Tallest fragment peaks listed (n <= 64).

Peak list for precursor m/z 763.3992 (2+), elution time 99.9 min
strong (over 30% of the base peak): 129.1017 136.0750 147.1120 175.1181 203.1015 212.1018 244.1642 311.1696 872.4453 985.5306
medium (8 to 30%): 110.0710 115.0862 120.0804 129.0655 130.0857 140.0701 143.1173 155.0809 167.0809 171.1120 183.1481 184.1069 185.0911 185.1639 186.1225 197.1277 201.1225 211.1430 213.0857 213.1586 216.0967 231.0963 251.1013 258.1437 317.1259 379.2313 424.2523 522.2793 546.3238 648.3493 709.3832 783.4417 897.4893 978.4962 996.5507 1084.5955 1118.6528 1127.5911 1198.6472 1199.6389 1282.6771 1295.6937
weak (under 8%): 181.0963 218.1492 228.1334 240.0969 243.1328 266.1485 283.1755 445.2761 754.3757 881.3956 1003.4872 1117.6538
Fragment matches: y1-H2O 129.1017, y1-NH3 130.0857, imm Y 136.0750, y1 147.1120, y2-NH3 201.1225, a2 203.1015, b2-H2O 213.0857, y2 218.1492, b2 231.0963, PNV internal 311.1696, PNVL internal 424.2523, y4 445.2761, y5 546.3238, y11++ 648.3493, y6 709.3832, y7 872.4453, y8 985.5306, y9 1084.5955, y10 1198.6472, y11 1295.6937
Ranking:
1) TEPNVLYYTNLAK (99%)
Mods: none
Error: +0.9 ppm
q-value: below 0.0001
Observed mass: 1524.784 Da

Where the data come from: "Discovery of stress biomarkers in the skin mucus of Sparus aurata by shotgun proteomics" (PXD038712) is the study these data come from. Sample organism: Sparus aurata. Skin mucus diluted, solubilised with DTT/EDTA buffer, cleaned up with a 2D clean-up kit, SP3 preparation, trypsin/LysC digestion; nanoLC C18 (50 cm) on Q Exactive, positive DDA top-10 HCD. Sample conditions: material: skin mucus; treatment: hypoxia. Protein digestion was performed with trypsin. Which instrument? Q Exactive.